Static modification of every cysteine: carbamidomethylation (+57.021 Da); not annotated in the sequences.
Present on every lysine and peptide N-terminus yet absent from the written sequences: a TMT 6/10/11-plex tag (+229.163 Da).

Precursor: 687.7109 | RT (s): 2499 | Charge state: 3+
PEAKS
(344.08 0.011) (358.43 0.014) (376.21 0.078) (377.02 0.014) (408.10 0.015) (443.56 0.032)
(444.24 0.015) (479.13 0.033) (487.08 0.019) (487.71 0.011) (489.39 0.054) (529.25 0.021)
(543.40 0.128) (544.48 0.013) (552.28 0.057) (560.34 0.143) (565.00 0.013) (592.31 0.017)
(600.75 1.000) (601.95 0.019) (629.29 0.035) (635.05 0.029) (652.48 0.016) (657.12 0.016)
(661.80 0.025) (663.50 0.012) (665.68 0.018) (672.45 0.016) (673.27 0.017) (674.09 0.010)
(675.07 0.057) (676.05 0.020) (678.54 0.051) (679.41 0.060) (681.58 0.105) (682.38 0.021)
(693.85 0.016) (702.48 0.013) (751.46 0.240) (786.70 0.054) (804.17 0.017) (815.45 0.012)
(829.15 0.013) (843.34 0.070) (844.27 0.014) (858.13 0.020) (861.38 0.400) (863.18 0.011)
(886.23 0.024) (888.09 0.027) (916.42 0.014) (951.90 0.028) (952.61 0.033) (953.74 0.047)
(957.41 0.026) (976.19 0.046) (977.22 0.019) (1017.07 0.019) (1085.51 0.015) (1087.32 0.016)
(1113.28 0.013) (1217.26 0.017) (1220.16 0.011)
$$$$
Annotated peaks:
- b9²⁺, 600.75
- y6, 861.38
- b12²⁺, 751.46
- y3, 560.34
- b8²⁺, 543.40
- prec-H2O³⁺, 681.58
- y1, 376.21
- b13²⁺, 786.70
- y2, 489.39
- b10²⁺, 629.29
- b7²⁺, 479.13
- b7, 957.41
- y1+i, 377.02
Peptide call: RLGCVAAQN(+0.98)GEDAIK
ID confidence: 0.99
Formula: C81[13C]8H151N23[15N]2O28S
Share of listed intensity explained: 67%
Bond coverage: 7 of 14
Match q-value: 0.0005
Source protein: Protein kinase C epsilon type (Prkce, P16054)
Order not shown by the fragments: R1-A7, E11-D12

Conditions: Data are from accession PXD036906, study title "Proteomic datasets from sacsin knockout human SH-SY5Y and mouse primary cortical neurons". The sample comes from Mus musculus. Protease: trypsin. Fragmentation mode: CID. Low-resolution MS/MS; allow 0.5 m/z on fragment masses.